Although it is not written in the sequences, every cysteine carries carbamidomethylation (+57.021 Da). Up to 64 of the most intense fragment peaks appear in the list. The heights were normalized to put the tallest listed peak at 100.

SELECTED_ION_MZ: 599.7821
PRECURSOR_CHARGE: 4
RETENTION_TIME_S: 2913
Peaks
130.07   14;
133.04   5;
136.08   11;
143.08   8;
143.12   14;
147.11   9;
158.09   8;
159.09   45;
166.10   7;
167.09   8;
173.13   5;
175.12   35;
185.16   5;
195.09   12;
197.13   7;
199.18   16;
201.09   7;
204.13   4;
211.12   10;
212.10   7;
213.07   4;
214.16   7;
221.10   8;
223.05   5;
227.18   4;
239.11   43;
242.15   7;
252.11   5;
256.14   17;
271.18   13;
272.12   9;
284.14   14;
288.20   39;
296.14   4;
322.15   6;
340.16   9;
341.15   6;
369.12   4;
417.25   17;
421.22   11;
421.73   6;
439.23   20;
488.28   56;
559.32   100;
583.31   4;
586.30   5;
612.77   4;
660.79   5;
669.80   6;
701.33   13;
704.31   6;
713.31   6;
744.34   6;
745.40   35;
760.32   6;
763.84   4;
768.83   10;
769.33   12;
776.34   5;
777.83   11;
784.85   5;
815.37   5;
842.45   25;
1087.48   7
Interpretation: HTTVFDNTNGHNSEPWAAELR
Assignment confidence: almost certain
Next best: -
Molecular formula: C103H150N32O35 | Monoisotopic mass: 2395.0941 Da | Precursor mass error: +2.2 ppm | Intensity explained: 79% | Protein match: Melanotransferrin (MELTF, P08582) | Protein positions: 575-595 | Organism: Homo sapiens | Precursor neutral mass: 2395.099 Da | Order not shown by the fragments: H1-T2, T8-G10
Peak annotations: 175.12 y1; 288.20 y2; 417.25 y3; 488.28 y4; 559.32 y5; 745.40 y6; 842.45 y7; 421.73 y7 2+; 239.11 b2; 340.16 b3; 439.23 b4; 586.30 b5; 701.33 b6; 815.37 b7; 1087.48 b10; 612.77 b11 2+; 669.80 b12 2+; 713.31 b13 2+; 777.83 b14 2+; 158.09 y1-NH3; 271.18 y2-NH3; 221.10 b2-H2O; 322.15 b3-H2O; 421.22 b4-H2O; 660.79 b12-H2O 2+; 704.31 b13-H2O 2+; 768.83 b14-H2O 2+; 769.33 b14-NH3 2+; 211.12 a2; 143.08 internal-AA; 167.09 internal-GH-CO; 195.09 internal-GH; 201.09 internal-AE; 252.11 internal-HN; 256.14 internal-PW-CO; 272.12 internal-AAE; 284.14 internal-PW; 159.09 imm(W)

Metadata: The sample under study is from Homo sapiens. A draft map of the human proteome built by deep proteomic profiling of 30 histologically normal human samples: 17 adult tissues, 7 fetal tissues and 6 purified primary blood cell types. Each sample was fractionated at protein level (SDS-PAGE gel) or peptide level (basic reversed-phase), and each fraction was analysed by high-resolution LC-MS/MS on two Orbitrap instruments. Recorded for this sample: clinical group: histologically normal; time: fetal; material: gut; extract: SDS-PAGE gel protein fractionation; method: gel fractionation, LTQ Orbitrap Velos; fraction: 09. Cleavage enzyme: trypsin. Peptide fragmentation: HCD.